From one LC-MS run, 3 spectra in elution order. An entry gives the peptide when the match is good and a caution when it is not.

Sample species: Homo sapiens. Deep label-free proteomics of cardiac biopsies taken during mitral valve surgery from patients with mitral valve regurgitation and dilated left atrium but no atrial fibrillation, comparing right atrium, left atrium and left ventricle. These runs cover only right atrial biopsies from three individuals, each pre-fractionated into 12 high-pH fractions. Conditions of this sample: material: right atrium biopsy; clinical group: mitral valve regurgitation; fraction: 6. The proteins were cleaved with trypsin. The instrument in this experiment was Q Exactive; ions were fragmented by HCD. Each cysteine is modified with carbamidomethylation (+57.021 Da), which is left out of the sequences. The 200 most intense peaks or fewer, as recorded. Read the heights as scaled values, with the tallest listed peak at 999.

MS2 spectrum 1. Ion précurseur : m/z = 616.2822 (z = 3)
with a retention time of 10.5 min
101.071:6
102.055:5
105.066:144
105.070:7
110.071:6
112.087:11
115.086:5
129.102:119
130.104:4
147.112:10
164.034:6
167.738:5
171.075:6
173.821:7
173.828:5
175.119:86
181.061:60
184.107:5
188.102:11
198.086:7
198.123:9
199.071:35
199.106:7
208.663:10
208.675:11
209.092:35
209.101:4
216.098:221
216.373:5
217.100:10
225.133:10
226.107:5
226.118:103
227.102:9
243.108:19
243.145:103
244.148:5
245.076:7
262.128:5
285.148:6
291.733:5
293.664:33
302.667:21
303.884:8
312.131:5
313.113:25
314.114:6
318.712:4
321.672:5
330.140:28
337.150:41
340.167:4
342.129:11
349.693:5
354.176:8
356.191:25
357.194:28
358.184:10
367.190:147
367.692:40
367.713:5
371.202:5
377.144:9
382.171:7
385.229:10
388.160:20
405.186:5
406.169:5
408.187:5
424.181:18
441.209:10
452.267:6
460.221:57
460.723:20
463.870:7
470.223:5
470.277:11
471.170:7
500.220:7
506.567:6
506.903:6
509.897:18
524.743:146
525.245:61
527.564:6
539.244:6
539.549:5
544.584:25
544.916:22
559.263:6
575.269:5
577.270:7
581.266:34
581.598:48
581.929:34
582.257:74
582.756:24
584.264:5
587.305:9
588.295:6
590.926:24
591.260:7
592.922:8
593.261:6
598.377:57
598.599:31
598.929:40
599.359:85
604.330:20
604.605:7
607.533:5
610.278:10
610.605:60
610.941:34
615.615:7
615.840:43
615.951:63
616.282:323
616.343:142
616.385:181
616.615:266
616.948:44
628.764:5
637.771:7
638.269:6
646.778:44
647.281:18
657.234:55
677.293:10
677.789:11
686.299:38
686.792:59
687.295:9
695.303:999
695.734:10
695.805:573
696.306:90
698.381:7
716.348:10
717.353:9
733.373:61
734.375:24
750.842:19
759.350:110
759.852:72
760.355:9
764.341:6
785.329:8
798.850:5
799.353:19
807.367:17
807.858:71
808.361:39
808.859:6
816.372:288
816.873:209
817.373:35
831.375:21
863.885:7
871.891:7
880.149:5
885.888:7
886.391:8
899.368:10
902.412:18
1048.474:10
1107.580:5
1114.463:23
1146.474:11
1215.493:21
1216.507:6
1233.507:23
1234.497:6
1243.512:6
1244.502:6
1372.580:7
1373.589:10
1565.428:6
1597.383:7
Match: SQNKPEDEADEW[Oxidation]ARR [70%]; alternatively another sequence or form [30%]
Precursor neutral mass: 1845.825 Da
Marked peaks:
101.071 → immonium Q
102.055 → immonium E
112.087 → immonium R-NH3
175.119 → y1
188.102 → a2
198.086 → b2-H2O
199.071 → b2-NH3
199.106 → internal PE-CO
209.092 → internal PE-H2O
216.098 → b2
217.100 → b2 iso1
227.102 → internal PE
243.108 → internal QN
243.145 → internal NK
244.148 → internal NK iso1
245.076 → internal ED
302.667 → y4 2+
312.131 → b3-H2O
313.113 → b3-NH3
314.114 → b3-NH3 iso1
330.140 → b3
342.129 → internal PED
358.184 → y5-H2O 2+
367.190 → y5 2+
367.692 → y5 2+ iso1
371.202 → internal QNK
385.229 → y3-NH3
441.209 → b4-NH3
460.221 → y7 2+
460.723 → y7 2+ iso1
470.223 → internal KPED
471.170 → internal PEDE
500.220 → b9 2+
506.567 → y12 3+
506.903 → y12 3+ iso1
524.743 → y8 2+
525.245 → y8 2+ iso1
544.584 → y13 3+
544.916 → y13 3+ iso1
559.263 → internal EW[Oxidation]AR
582.257 → y9 2+
582.756 → y9 2+ iso1
587.305 → y4-NH3
604.330 → y4
610.278 → precursor-H2O 3+
610.605 → precursor-NH3 3+
610.941 → precursor-NH3 3+ iso1
616.282 → precursor 3+
616.615 → precursor 3+ iso1
616.948 → precursor 3+ iso2
637.771 → y10-H2O 2+
638.269 → y10-H2O 2+ iso1
646.778 → y10 2+
647.281 → y10 2+ iso1
657.234 → internal PEDEAD
686.299 → y11-H2O 2+
686.792 → y11-NH3 2+
687.295 → y11-NH3 2+ iso1
695.303 → y11 2+
695.805 → y11 2+ iso1
696.306 → y11 2+ iso2
716.348 → y5-NH3
717.353 → y5-NH3 iso1
733.373 → y5
734.375 → y5 iso1
750.842 → y12-NH3 2+
759.350 → y12 2+
759.852 → y12 2+ iso1
760.355 → y12 2+ iso2
799.353 → b7
807.367 → y13-H2O 2+
807.858 → y13-NH3 2+
808.361 → y13-NH3 2+ iso1
808.859 → y13-NH3 2+ iso2
816.372 → y13 2+
816.873 → y13 2+ iso1
817.373 → y13 2+ iso2
831.375 → y6-NH3
871.891 → y14-NH3 2+
902.412 → y7-NH3
1048.474 → y8
1114.463 → b10
1146.474 → y9-NH3
1243.512 → b11
1372.580 → y11-NH3
1373.589 → y11-NH3 iso1

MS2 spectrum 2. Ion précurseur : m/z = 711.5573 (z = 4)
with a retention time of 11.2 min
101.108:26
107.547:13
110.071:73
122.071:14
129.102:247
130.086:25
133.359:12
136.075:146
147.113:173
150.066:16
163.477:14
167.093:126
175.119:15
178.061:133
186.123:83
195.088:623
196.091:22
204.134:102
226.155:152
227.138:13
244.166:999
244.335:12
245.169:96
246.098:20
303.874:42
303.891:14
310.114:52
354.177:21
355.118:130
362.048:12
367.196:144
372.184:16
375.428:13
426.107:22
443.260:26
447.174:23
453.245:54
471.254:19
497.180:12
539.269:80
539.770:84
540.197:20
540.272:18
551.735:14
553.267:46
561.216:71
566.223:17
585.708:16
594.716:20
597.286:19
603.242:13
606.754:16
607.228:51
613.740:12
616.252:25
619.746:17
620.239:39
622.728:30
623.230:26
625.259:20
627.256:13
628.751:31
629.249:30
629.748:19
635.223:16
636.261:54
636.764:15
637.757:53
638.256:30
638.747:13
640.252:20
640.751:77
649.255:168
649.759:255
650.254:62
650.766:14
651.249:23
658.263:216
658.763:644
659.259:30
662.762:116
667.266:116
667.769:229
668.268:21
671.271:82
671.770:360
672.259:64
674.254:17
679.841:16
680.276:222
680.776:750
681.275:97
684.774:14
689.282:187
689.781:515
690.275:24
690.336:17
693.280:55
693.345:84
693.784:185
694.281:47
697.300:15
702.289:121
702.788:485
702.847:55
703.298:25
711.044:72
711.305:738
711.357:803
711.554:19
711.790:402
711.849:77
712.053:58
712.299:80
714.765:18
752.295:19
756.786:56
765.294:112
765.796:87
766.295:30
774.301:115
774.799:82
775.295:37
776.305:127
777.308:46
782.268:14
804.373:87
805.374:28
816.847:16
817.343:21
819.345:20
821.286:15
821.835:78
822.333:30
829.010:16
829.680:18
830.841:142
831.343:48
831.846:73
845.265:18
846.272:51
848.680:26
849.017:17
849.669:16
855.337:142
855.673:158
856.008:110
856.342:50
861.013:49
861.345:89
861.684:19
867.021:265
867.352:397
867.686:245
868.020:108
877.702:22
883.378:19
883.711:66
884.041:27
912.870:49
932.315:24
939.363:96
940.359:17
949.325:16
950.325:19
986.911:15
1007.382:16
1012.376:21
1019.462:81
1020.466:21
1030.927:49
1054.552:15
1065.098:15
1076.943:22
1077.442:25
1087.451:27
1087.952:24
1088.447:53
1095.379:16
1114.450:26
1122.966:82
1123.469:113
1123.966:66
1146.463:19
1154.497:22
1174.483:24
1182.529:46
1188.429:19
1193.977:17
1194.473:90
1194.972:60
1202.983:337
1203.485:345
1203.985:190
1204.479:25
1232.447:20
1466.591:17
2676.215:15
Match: GHCANSCERGDTTTLYSQGGHGHDPK as its M+1 isotope [90%]
Matched intensity: 36%
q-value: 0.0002
From protein: Latent-transforming growth factor beta-binding protein 2 (LTBP2, Q14767)
Position in protein: 367-392
Species: Homo sapiens
Precursor neutral mass: 2842.200 Da (M+1 peak)
Marked peaks:
101.108 → immonium K
110.071 → immonium H
129.102 → y1-H2O
130.086 → y1-NH3
136.075 → immonium Y
147.113 → y1
167.093 → a2
178.061 → b3 2+
195.088 → b2
196.091 → b2 iso1
226.155 → y2-H2O
227.138 → y2-NH3
244.166 → y2
245.169 → y2 iso1
310.114 → internal GHD
355.118 → b3
447.174 → internal HGHD
540.197 → b5
553.267 → y5
622.728 → b11 2+
623.230 → b11 2+ iso1
680.276 → b18 3+
690.336 → y6
711.305 → precursor 4+
711.554 → precursor 4+ iso1
714.765 → b13-H2O 2+
765.294 → b14-H2O 2+
765.796 → b14-H2O 2+ iso1
766.295 → b14-H2O 2+ iso2
774.301 → b14 2+
774.799 → b14 2+ iso1
775.295 → b14 2+ iso2
804.373 → y8
805.374 → y8 iso1
821.835 → b15-H2O 2+
822.333 → b15-H2O 2+ iso1
830.841 → b15 2+
831.343 → b15 2+ iso1
831.846 → b15 2+ iso2
867.021 → b24 3+
867.352 → b24 3+ iso1
867.686 → b24 3+ iso2
868.020 → b24 3+ iso3
883.378 → y24 3+
883.711 → y24 3+ iso1
884.041 → y24 3+ iso2
1019.462 → y10
1020.466 → y10 iso1
1076.943 → b20 2+
1077.442 → b20 2+ iso1
1182.529 → y11

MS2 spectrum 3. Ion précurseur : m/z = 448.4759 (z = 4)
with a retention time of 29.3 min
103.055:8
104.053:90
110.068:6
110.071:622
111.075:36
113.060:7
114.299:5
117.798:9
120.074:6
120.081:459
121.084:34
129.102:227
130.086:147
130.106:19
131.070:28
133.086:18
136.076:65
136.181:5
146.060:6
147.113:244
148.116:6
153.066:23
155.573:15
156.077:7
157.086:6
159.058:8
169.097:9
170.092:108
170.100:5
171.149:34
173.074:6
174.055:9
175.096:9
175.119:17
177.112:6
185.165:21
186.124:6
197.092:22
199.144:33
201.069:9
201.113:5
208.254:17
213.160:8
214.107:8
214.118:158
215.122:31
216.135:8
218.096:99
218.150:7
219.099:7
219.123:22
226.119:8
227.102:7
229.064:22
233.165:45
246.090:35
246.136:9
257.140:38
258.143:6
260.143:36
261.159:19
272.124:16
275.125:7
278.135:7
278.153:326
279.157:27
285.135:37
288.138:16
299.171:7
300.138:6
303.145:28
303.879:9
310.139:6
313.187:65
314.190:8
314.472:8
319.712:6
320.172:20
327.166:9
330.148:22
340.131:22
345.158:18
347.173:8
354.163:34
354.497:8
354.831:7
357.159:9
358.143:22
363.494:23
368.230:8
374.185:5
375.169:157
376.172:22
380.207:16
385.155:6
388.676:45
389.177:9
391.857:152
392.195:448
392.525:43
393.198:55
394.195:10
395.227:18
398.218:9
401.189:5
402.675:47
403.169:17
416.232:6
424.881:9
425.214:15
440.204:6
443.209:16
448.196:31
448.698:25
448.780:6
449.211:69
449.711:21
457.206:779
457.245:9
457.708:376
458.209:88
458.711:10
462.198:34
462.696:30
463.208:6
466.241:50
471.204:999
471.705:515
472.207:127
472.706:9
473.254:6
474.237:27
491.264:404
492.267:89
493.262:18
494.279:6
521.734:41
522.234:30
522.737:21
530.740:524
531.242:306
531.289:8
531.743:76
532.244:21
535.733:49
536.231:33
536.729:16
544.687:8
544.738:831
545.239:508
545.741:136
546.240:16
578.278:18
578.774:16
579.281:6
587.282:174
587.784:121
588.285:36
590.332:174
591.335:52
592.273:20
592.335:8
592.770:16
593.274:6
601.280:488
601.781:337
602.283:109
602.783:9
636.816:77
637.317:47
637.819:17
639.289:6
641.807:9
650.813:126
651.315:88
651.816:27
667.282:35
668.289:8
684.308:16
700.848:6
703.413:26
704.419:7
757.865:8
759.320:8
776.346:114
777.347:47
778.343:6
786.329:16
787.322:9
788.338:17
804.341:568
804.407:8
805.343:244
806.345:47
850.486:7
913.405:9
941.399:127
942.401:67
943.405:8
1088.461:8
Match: YREW[Dioxidation]HHFLVVNMK [85%]; alternatively another sequence or form [15%]
Matched intensity: 72%
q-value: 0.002
From protein: Phosphatidylethanolamine-binding protein 1 (PEBP1, P30086)
Position in protein: 81-93
Species: Homo sapiens
Precursor neutral mass: 1789.874 Da
Marked peaks:
104.053 → immonium M
110.071 → immonium H
111.075 → immonium H iso1
120.081 → immonium F
121.084 → immonium F iso1
129.102 → y1-H2O
130.086 → y1-NH3
130.106 → y1-H2O iso1
136.076 → immonium Y
147.113 → y1
148.116 → y1 iso1
171.149 → internal VV-CO
185.165 → internal LV-CO
186.124 → internal VN-CO
199.144 → internal VV
213.160 → internal LV
214.118 → internal VN
215.122 → internal VN iso1
218.096 → internal NM-CO
219.099 → internal NM-CO iso1
233.165 → internal FL-CO
246.090 → internal NM
246.136 → y4 2+
257.140 → internal HF-CO
258.143 → internal HF-CO iso1
260.143 → y2-H2O
261.159 → internal FL
275.125 → internal HH
278.153 → y2
279.157 → y2 iso1
285.135 → internal HF
303.145 → b2-NH3
313.187 → internal VVN
314.190 → internal VVN iso1
314.472 → b6 3+
320.172 → b2
345.158 → internal VNM
363.494 → b7 3+
374.185 → y3-H2O
375.169 → y3-NH3
376.172 → y3-NH3 iso1
392.195 → y3
393.198 → y3 iso1
398.218 → internal HFL
401.189 → b8 3+
402.675 → b5 2+
462.198 → b6-H2O 2+
462.696 → b6-H2O 2+ iso1
471.204 → b6 2+
471.705 → b6 2+ iso1
472.207 → b6 2+ iso2
472.706 → b6 2+ iso3
473.254 → y4-H2O
474.237 → y4-NH3
491.264 → y4
492.267 → y4 iso1
494.279 → y8 2+
535.733 → b7-H2O 2+
536.231 → b7-H2O 2+ iso1
536.729 → b7-H2O 2+ iso2
544.738 → b7 2+
545.239 → b7 2+ iso1
545.741 → b7 2+ iso2
546.240 → b7 2+ iso3
590.332 → y5
591.335 → y5 iso1
592.273 → b8-H2O 2+
592.335 → y5 iso2
592.770 → b8-H2O 2+ iso1
593.274 → b8-H2O 2+ iso2
601.280 → b8 2+
601.781 → b8 2+ iso1
602.283 → b8 2+ iso2
602.783 → b8 2+ iso3
639.289 → a4
641.807 → b9-H2O 2+
650.813 → b9 2+
651.315 → b9 2+ iso1
651.816 → b9 2+ iso2
667.282 → b4
668.289 → b4 iso1
703.413 → y6
704.419 → y6 iso1
776.346 → a5
777.347 → a5 iso1
778.343 → a5 iso2
786.329 → b5-H2O
787.322 → b5-NH3
804.341 → b5
805.343 → b5 iso1
806.345 → b5 iso2
850.486 → y7
913.405 → a6
941.399 → b6
942.401 → b6 iso1
943.405 → b6 iso2
1088.461 → b7